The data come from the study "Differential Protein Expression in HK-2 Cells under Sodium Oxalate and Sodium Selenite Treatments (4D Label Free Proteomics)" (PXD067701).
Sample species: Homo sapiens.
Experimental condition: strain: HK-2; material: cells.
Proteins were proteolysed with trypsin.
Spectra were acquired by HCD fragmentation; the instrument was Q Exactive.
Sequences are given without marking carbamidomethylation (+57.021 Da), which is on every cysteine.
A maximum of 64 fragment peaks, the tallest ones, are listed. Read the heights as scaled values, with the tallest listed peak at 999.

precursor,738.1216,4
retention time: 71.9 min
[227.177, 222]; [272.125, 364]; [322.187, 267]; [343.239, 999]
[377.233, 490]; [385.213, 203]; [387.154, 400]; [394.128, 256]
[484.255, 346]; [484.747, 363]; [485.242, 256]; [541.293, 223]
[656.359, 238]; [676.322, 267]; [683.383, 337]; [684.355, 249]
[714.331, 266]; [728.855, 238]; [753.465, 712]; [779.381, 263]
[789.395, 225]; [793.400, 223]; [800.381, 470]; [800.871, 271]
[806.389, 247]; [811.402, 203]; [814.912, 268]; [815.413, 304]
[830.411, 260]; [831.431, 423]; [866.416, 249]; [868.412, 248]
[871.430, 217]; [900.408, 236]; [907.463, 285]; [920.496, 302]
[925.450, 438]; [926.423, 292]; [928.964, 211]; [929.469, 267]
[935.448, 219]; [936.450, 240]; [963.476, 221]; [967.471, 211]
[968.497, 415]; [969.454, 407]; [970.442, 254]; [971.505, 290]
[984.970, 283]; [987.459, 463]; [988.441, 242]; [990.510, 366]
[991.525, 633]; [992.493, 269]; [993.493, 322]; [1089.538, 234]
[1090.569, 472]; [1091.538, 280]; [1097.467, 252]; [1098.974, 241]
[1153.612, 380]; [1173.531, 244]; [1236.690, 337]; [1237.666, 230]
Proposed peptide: INWHYADSLTQCSHPSAIDPEAIPVK
Confidence: 90%
Elemental formula: C131H197N35O41S; Theoretical neutral mass: 2948.4127 Da; Error: +15.1 ppm; Intensity explained: 22%; Bonds covered: 7 of 25; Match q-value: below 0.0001; Order not fixed by the main ion series: I1-H4, A6-D7, S8-L9, T10-H14, P15-D19, P20-I23, P24-K26
Peak annotations: {"y3": 343.239, "y7": 753.465, "y7^2": 377.233, "y12": 1236.690, "y17^2": 925.450, "y22^3": 800.381, "b5": 714.331, "b7": 900.408, "b19^2": 1098.974, "y16-NH3^2": 866.416}